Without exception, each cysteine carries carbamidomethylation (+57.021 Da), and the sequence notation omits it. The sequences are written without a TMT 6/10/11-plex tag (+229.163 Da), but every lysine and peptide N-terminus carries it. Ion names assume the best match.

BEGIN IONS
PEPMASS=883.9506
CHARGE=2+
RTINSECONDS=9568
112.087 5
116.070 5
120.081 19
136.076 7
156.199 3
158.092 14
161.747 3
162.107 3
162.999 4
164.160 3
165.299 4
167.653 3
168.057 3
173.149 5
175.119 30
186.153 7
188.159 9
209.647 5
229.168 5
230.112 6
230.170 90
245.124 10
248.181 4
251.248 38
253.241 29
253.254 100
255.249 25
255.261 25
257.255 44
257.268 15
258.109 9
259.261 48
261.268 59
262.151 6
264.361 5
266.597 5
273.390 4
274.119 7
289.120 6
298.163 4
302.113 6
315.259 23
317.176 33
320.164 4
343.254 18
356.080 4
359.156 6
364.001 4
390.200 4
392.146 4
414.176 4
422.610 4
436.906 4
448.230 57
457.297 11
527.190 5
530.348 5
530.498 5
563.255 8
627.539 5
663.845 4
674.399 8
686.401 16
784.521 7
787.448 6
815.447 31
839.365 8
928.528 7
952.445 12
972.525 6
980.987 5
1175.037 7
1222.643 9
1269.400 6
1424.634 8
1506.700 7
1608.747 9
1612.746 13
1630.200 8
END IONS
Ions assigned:
175.119 y1
262.151 y2
448.230 y3
563.255 y4
839.365 y6
952.445 y7
1424.634 y11
343.254 b1
457.297 b2
686.401 b4
815.447 b5
928.528 b6
158.092 y1-NH3
245.124 y2-NH3
315.259 a1
530.348 a3
787.448 a5
359.156 int TQE
390.200 int ELF
392.146 int FED
112.087 immonium R-NH3
120.081 immonium F
230.170 cleaved tag
Top hit: LNTQELFEDWSR
Reliability: 99%
Also possible: none
Elemental formula: C76[13C]4H120N19[15N]O25; Calculated mass: 1765.8838 Da; Precursor error: +1.6 ppm; Explained intensity: 37%; Bonds covered: 9 of 11; From protein: Dynein heavy chain 1, cytosolic (MGAL_10B092103, A0A8B6BSM2); Position in protein: 579-590; Organism: Mytilus galloprovincialis; Measured neutral mass: 1765.887 Da; Residues the ladder does not order: T3-Q4, F7-E8

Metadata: Organism(s): Mytilus galloprovincialis. Experimental condition: material: oocytes; multiplexed conditions: seawater control, DMSO 1.5 M, ethylene glycol 1.5 M, each cryoprotectant with flash freezing or monitored slow freezing; fraction: 4. Digest: trypsin. Recorded on LTQ Orbitrap Elite.